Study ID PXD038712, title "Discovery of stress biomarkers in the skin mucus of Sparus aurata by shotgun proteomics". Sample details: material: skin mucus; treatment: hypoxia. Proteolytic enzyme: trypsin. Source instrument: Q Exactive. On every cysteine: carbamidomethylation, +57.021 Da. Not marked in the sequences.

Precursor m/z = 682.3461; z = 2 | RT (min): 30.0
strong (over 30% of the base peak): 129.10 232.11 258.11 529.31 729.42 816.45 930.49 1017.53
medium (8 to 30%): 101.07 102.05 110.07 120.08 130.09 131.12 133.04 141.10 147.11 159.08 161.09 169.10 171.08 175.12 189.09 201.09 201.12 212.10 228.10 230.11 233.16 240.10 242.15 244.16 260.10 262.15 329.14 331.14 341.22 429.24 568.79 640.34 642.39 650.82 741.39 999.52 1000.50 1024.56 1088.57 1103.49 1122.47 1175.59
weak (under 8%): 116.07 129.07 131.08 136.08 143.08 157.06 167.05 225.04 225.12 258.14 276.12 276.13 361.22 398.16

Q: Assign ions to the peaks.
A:
175.12: y1 +R
262.15: y2 +S
361.22: y3 +V
529.31: y5 +PA
642.39: y6 +L
729.42: y7 +S
816.45: y8 +S
930.49: y9 +N
1017.53: y10 +S
1088.57: y11 +A
1175.59: y12 +S
189.09: b2 +TS
276.12: b3 +S
999.52: y10-H2O
1000.50: y10-NH3
171.08: b2-H2O
258.11: b3-H2O
329.14: b4-H2O
161.09: a2
131.08: int SA-CO
141.10: int PA-CO
159.08: int SA
169.10: int PA
201.12: int SL
258.14: int AVS

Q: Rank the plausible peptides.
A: TSSASNSSLPAVSR
Estimated confidence: very strong
Runners-up: -

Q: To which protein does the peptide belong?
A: Na(+)/H(+) exchange regulatory cofactor NHE-RF (NHERF1, A0A671VYK4), residues 288 to 301.

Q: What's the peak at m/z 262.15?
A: The annotation at m/z 262.15 is y2, which stands for the last 2 residues (SR), charge 1+.

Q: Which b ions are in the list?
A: b2 and b3.